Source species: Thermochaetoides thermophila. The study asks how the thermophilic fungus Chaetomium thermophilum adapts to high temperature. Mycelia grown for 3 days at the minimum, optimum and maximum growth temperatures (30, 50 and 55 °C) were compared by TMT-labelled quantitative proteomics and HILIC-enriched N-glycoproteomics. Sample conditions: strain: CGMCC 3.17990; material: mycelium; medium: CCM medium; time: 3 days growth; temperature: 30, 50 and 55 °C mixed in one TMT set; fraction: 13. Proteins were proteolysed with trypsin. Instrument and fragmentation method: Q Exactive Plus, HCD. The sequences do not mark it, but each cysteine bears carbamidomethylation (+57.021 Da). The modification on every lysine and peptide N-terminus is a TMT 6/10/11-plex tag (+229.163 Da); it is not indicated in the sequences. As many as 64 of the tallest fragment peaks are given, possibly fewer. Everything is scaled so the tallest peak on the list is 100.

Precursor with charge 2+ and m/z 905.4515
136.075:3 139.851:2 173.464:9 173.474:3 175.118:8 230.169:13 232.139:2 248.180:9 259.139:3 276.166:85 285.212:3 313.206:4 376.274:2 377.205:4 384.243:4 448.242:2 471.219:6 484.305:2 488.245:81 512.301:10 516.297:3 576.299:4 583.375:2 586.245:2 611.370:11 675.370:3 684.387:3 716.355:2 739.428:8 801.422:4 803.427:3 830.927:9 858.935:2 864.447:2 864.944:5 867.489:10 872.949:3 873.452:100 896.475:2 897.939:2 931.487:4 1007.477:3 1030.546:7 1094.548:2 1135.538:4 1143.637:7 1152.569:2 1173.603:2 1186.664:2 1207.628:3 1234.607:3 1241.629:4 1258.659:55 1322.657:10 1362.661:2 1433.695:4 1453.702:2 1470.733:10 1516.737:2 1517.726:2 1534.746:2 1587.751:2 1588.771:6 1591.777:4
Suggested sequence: M(+15.99)AQVQQYLDPDTR, probability 99%
Modifications: oxidation on M1
Chemical formula: C74[13C]4H125N20[15N]O26S
Precursor mass error: -2.5 ppm
Share of listed intensity explained: 83%
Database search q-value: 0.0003
Protein: BAR domain-containing protein (CTHT_0069000, G0SH76)
Annotated peaks:
136.075 3 imm. Y
139.851 2 none
173.464 9 none
173.474 3 none
175.118 8 y1
230.169 13 tag ion
232.139 2 none
248.180 9 none
259.139 3 y2-NH3
276.166 85 y2
285.212 3 none
313.206 4 none
376.274 2 none
377.205 4 b1
384.243 4 b2-CH4SO
448.242 2 b2
471.219 6 y4-NH3
484.305 2 none
488.245 81 y4
512.301 10 b3-CH4SO
516.297 3 none
576.299 4 b3
583.375 2 none
586.245 2 y5-NH3
611.370 11 b4-CH4SO
675.370 3 b4
684.387 3 none
716.355 2 y6
739.428 8 b5-CH4SO
801.422 4 none
803.427 3 b5
830.927 9 none
858.935 2 none
864.447 2 none
864.944 5 none
867.489 10 b6-CH4SO
872.949 3 none
873.452 100 precursor-CH4SO²⁺
896.475 2 none
897.939 2 none
931.487 4 b6
1007.477 3 y8
1030.546 7 b7-CH4SO
1094.548 2 b7
1135.538 4 y9
1143.637 7 b8-CH4SO
1152.569 2 none
1173.603 2 none
1186.664 2 none
1207.628 3 b8
1234.607 3 y10
1241.629 4 none
1258.659 55 b9-CH4SO
1322.657 10 b9
1362.661 2 y11
1433.695 4 y12
1453.702 2 none
1470.733 10 b11-CH4SO
1516.737 2 b11-H2O
1517.726 2 none
1534.746 2 b11
1587.751 2 none
1588.771 6 none
1591.777 4 none